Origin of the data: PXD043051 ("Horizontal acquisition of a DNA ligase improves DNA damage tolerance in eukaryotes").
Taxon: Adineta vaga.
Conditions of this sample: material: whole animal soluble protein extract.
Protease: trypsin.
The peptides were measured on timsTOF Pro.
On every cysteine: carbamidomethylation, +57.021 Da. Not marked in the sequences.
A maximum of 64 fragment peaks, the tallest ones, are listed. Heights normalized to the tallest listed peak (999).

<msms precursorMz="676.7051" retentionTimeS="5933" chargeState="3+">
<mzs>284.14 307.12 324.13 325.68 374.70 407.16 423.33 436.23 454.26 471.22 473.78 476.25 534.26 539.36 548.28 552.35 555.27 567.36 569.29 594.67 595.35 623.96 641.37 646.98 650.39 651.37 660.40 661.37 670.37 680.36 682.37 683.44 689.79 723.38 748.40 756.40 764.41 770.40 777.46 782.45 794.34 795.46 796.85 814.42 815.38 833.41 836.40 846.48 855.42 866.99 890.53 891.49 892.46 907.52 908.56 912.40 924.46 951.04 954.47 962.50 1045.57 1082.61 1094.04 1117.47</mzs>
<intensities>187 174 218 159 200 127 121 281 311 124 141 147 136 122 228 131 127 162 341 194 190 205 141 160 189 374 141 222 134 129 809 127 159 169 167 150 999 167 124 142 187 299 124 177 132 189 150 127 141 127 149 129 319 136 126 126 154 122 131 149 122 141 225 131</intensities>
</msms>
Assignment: IDPSVGLLLDLQNTLFNR (prob. 0.90)
PTMs: none
Mass error: -5.7 ppm
Share of listed intensity explained: 32%
Neutral mass: 2027.093 Da
Residues whose order the peaks leave open: I1-G6, D10-L11, T14-L15, F16-R18
Fragment annotation: 325.68: y5++ | 436.23: y3 | 471.22: DLQN internal | 476.25: NTLF internal | 569.29: b6 | 682.37: b7 | 764.41: y6 | 777.46: b8-H2O | 795.46: b8 | 890.53: b9-H2O | 891.49: y16-H2O++ | 892.46: y7 | 908.56: b9